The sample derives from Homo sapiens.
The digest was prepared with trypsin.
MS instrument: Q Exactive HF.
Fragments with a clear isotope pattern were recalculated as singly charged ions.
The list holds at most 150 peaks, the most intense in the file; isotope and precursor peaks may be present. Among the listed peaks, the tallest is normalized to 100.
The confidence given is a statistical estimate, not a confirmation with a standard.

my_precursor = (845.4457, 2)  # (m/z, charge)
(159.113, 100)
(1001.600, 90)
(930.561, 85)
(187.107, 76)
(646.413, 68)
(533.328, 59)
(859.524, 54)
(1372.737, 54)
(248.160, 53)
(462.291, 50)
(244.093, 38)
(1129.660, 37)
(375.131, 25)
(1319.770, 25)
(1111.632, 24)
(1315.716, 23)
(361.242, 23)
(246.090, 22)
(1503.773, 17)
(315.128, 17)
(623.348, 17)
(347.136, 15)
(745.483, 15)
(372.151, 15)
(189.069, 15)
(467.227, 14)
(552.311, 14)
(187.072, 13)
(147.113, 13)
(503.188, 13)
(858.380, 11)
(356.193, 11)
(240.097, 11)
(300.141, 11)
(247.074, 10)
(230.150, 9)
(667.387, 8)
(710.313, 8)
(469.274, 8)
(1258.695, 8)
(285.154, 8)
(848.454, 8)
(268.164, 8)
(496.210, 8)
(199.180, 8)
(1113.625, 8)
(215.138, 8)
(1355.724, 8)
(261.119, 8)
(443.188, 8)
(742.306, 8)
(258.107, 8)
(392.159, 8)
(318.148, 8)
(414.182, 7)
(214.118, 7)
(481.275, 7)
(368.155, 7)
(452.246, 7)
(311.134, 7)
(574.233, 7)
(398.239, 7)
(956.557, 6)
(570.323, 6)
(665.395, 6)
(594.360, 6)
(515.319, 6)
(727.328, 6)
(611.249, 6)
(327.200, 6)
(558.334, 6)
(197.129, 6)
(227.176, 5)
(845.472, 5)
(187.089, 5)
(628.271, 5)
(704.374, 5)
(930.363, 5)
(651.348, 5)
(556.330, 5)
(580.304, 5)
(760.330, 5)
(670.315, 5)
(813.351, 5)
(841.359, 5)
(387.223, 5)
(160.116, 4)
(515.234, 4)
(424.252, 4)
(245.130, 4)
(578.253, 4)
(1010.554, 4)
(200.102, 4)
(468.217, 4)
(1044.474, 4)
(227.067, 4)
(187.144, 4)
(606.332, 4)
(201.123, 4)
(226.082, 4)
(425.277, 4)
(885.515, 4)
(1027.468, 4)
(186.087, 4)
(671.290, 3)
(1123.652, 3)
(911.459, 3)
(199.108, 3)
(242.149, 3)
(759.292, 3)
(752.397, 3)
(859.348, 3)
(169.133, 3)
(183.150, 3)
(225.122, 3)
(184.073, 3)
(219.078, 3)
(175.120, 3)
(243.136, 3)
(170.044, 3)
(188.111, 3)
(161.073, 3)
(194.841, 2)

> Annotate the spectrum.
y1 +K at 147.113 | y2 +T at 248.160 | y3 +I at 361.242 | y4 +T at 462.291 | y5 +A at 533.328 | y6 +L at 646.413 | y7 +V at 745.483 | y8 +N at 859.524 | y9 +A at 930.561 | y10 +A at 1001.600 | y11 +Q at 1129.660 | y12 +E at 1258.695 | y13 +G at 1315.716 | y14 +G at 1372.737 | y15 +M at 1503.773 | y15++ at 752.397 | b2 +SV at 187.107 | b3 +M at 318.148 | b8 at 760.330 | b11 +ANV at 1044.474 | y2-H2O at 230.150 | y5-H2O at 515.319 | y11-H2O at 1111.632 | y11-H2O++ at 556.330 | y14-NH3 at 1355.724 | b3-H2O at 300.141 | b5-H2O at 414.182 | b7-H2O at 671.290 | b9-H2O at 813.351 | a2 at 159.113 | int(MG-CO) at 161.073 | int(AN) at 186.087 | int(GE) at 187.072 | int(TI-CO) at 187.144 | int(MG) at 189.069 | int(TI-H2O) at 197.129 | int(QA) at 200.102 | int(NV) at 214.118 | int(TI) at 215.138 | int(GGE-H2O) at 226.082 | int(EQ-H2O) at 240.097 | int(GGE) at 244.093 | int(MGG) at 246.090 | int(EQ) at 258.107 | int(ANV) at 285.154 | int(GEQ) at 315.128 | int(NVL) at 327.200 | int(AANV) at 356.193 | int(GGEQ) at 372.151 | int(MGGE) at 375.131 | int(ATIT) at 387.223 | int(ANVL) at 398.239 | a2 13C at 160.116 | b2 13C at 188.111

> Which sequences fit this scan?
  SVMGGEQAANVLATITK 0.99